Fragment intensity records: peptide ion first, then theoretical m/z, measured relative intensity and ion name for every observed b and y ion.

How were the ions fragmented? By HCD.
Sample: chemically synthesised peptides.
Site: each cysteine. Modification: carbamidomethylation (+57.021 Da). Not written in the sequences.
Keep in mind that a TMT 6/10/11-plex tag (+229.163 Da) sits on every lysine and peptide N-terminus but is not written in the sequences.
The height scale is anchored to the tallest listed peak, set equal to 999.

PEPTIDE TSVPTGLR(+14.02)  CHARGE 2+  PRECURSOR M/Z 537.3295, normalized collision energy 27
189.135 / 999 [y1]
302.219 / 50 [y2]
331.218 / 370 [b1]
359.240 / 40 [y3]
418.250 / 240 [b2]
517.318 / 759 [b3]
557.341 / 529 [y5]
656.409 / 90 [y6]
715.419 / 100 [b5]
743.441 / 270 [y7]
772.440 / 230 [b6]
885.524 / 400 [b7]

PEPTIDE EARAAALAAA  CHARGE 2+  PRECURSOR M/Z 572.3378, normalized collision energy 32
161.092 / 170 [y2]
232.129 / 40 [y3]
345.213 / 10 [y4]
359.213 / 70 [b1]
364.716 / 40 [b5^2]
400.235 / 100 [b6^2]
456.777 / 320 [b7^2]
492.295 / 869 [b8^2]
527.814 / 999 [b9^2]
586.351 / 20 [b3]
785.463 / 80 [y9]
799.462 / 30 [b6]
912.546 / 60 [b7]
983.584 / 80 [b8]

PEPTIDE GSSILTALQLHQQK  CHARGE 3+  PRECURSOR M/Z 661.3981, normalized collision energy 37
287.192 / 30 [b1]
316.700 / 20 [y3^2]
374.224 / 50 [b2]
376.276 / 509 [y1]
385.230 / 509 [y4^2]
441.772 / 90 [y5^2]
461.256 / 210 [b3]
504.334 / 799 [y2]
505.801 / 20 [y6^2]
562.343 / 40 [y7^2]
574.340 / 629 [b4]
597.861 / 30 [y8^2]
632.393 / 999 [y3]
648.385 / 20 [y9^2]
675.901 / 60 [b11^2]
687.424 / 529 [b5]
704.927 / 20 [y10^2]
739.930 / 70 [b12^2]
761.469 / 20 [y11^2]
769.452 / 729 [y4]
788.472 / 480 [b6]
803.959 / 20 [b13^2]
859.509 / 829 [b7]
882.536 / 280 [y5]
972.593 / 440 [b8]
1010.594 / 110 [y6]
1100.651 / 390 [b9]
1123.678 / 50 [y7]
1194.716 / 30 [y8]
1213.735 / 150 [b10]
1295.763 / 30 [y9]
1408.847 / 10 [y10]

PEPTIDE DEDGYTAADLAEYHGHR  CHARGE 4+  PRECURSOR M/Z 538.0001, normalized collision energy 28
175.119 / 110 [y1]
312.178 / 50 [y2]
335.164 / 80 [y5^2]
345.197 / 50 [b1]
369.199 / 210 [y3]
399.686 / 90 [y6^2]
435.204 / 220 [y7^2]
447.550 / 100 [y12^3]
474.240 / 80 [b2]
491.746 / 290 [y8^2]
506.258 / 170 [y4]
549.260 / 470 [y9^2]
584.778 / 999 [y10^2]
589.267 / 190 [b3]
620.297 / 729 [y11^2]
646.288 / 909 [b4]
669.322 / 190 [y5]
670.821 / 450 [y12^2]
798.364 / 160 [y6]
809.352 / 529 [b5]
869.401 / 150 [y7]
910.399 / 90 [b6]
981.436 / 40 [b7]
1097.512 / 60 [y9]

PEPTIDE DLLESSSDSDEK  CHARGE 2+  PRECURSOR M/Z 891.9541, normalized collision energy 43
345.197 / 999 [b1]
376.276 / 230 [y1]
458.281 / 509 [b2]
505.318 / 210 [y2]
571.365 / 180 [b3]
620.345 / 20 [y3]
707.377 / 80 [y4]
787.440 / 40 [b5]
822.404 / 20 [y5]
874.472 / 20 [b6]
909.436 / 20 [y6]
996.468 / 10 [y7]
1076.531 / 20 [b8]
1083.500 / 20 [y8]
1212.543 / 10 [y9]

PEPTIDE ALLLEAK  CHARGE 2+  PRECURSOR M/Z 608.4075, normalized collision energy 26
301.207 / 440 [b1]
376.276 / 769 [y1]
414.291 / 589 [b2]
447.313 / 869 [y2]
527.375 / 849 [b3]
576.355 / 929 [y3]
640.460 / 589 [b4]
689.440 / 999 [y4]
769.502 / 859 [b5]
802.524 / 599 [y5]
840.539 / 120 [b6]
915.608 / 450 [y6]

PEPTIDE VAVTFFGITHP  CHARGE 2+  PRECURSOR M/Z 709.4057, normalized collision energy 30
116.071 / 70 [y1]
253.130 / 290 [y2]
329.239 / 110 [b1]
354.177 / 70 [y3]
400.276 / 80 [b2]
499.344 / 130 [b3]
600.392 / 140 [b4]
651.874 / 539 [b10^2]
747.460 / 330 [b5]
894.529 / 250 [b6]
951.550 / 519 [b7]
1064.634 / 450 [b8]
1089.573 / 70 [y10]
1165.682 / 999 [b9]

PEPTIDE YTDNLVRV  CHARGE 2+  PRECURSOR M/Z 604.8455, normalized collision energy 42
118.086 / 20 [y1]
274.187 / 220 [y2]
373.256 / 70 [y3]
393.234 / 310 [b1]
486.340 / 60 [y4]
494.281 / 150 [b2]
546.306 / 70 [b7^2]
600.383 / 619 [y5]
609.308 / 929 [b3]
715.410 / 60 [y6]
723.351 / 999 [b4]
816.457 / 90 [y7]
836.435 / 380 [b5]
935.504 / 120 [b6]

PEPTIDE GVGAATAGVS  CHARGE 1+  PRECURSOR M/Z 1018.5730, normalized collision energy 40
287.192 / 789 [b1]
386.260 / 450 [b2]
443.282 / 869 [b3]
514.319 / 999 [b4]
585.356 / 579 [b5]
686.403 / 290 [b6]
757.441 / 140 [b7]
814.462 / 140 [b8]
913.530 / 10 [b9]

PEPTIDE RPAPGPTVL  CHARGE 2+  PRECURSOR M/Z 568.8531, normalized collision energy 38
132.102 / 50 [y1]
231.170 / 120 [y2]
326.211 / 50 [b4^2]
354.721 / 140 [b5^2]
386.271 / 150 [b1]
403.248 / 240 [b6^2]
429.271 / 50 [y4]
453.772 / 999 [b7^2]
486.292 / 20 [y5]
503.306 / 450 [b8^2]
554.361 / 120 [b3]
583.345 / 130 [y6]
651.414 / 10 [b4]
708.435 / 140 [b5]
751.435 / 30 [y8]
906.536 / 160 [b7]
1005.604 / 30 [b8]

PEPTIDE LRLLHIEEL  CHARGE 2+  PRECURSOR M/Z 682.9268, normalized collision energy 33
132.102 / 60 [y1]
261.145 / 30 [y2]
343.254 / 30 [b1]
431.795 / 579 [b5^2]
488.337 / 480 [b6^2]
499.355 / 20 [b2]
552.858 / 999 [b7^2]
617.379 / 979 [b8^2]
640.330 / 70 [y5]
725.523 / 80 [b4]
862.582 / 190 [b5]
975.667 / 60 [b6]